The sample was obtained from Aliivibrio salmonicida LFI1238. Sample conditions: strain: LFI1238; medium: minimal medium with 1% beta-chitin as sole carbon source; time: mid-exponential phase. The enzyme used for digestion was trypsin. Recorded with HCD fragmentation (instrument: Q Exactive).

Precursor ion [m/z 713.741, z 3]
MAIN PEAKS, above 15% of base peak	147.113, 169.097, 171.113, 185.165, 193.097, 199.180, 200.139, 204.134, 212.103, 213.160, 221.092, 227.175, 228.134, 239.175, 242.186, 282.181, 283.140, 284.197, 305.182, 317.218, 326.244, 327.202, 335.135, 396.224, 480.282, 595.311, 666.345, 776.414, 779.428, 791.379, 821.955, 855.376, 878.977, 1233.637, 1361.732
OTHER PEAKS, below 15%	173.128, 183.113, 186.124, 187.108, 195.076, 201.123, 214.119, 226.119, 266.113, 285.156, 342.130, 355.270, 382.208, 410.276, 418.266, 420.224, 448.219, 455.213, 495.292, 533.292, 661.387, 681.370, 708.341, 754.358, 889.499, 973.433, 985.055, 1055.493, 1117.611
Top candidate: AVLVNPAIKPDELLADYLGK (confident)
Molecular formula: C99H163N23O29; Calculated mass: 2138.1987 Da; Intensity explained: 45%; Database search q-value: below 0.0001; Source protein: Esterase YqiA (VSAL_I2671, B6ELZ2); Location: 90-109; Organism: Aliivibrio salmonicida; Neutral mass: 2138.201 Da; Order not shown by the fragments: A1-V2, P6-I8, P10-L13
Matched peaks: {"147.113": "y1", "171.113": "b2", "186.124": "y2-H2O", "187.108": "y2-NH3", "204.134": "y2", "282.181": "internal-PAI", "283.140": "internal-NPA", "284.197": "b3", "317.218": "y3", "327.202": "internal-LVN", "342.130": "internal-PDE", "382.208": "internal-VNPA", "396.224": "internal-NPAI", "410.276": "internal-PAIK", "455.213": "internal-PDEL", "480.282": "y4", "595.311": "y5", "666.345": "y6", "681.370": "y12++", "779.428": "y7", "821.955": "y15++", "878.977": "y16++", "985.055": "y18++", "1233.637": "y11", "1361.732": "y12"}
Another precursor seems to contribute: GYNIVSGSTENHLFLVDLIDKDITGK, 4+, precursor 712.87. Ions: b2 221.092, y3 305.182, b3 335.135, y4 418.266, b4 448.219, y5 533.292, y6 661.387, y7 776.414, y8 889.499, y10 1117.611